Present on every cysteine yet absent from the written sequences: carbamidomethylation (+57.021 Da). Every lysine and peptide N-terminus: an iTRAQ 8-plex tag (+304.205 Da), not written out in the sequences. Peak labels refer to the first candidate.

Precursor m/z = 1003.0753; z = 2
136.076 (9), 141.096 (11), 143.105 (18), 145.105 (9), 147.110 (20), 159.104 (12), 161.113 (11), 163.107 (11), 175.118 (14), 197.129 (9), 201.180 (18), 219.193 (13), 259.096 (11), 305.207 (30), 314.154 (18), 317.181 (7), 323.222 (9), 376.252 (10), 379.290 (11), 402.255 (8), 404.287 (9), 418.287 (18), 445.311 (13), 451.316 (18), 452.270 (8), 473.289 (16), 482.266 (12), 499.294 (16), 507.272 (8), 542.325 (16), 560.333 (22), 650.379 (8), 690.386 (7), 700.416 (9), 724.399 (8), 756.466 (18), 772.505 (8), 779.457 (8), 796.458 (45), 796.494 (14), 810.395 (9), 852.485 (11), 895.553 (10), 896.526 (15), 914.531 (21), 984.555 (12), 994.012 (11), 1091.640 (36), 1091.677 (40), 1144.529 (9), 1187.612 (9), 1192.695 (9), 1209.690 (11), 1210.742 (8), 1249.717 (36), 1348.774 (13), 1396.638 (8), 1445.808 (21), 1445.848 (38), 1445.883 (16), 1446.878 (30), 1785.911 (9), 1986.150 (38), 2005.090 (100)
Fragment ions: 175.118: y1 +R | 499.294: y4 +PLN | 796.458: y7 +PSL | 895.553: y8 +V | 1091.640: y10 +PV | 1192.695: y11 +T | 1249.717: y12 +G | 1348.774: y13 +V | 1445.848: y14 +P | 402.255: b1 +P | 473.289: b2 +A | 560.333: b3 +S | 756.466: b5 +PV | 914.531: b7 +GT | 1209.690: b10 +PVV | 482.266: y4-17 | 779.457: y7-17 | 542.325: b3-18 | 896.526: b7-18 | 445.311: a2 | 305.207: tag ion
Possible sequences:
* PASPVGTPVVPSLPLNR (secure, 99%)
Modifications: only the fixed ones | Theoretical neutral mass: 2004.1675 Da | Share of listed intensity explained: 38% | Backbone bonds with an ion: 11 of 16 | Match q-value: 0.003 | Measured neutral mass: 2004.136 Da | Residues the ladder does not order: P8-V9, P11-L13, P14-N16

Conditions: The sample was obtained from Arachis hypogaea. Proteolysis was carried out with trypsin. Analysis was carried out on TripleTOF 5600.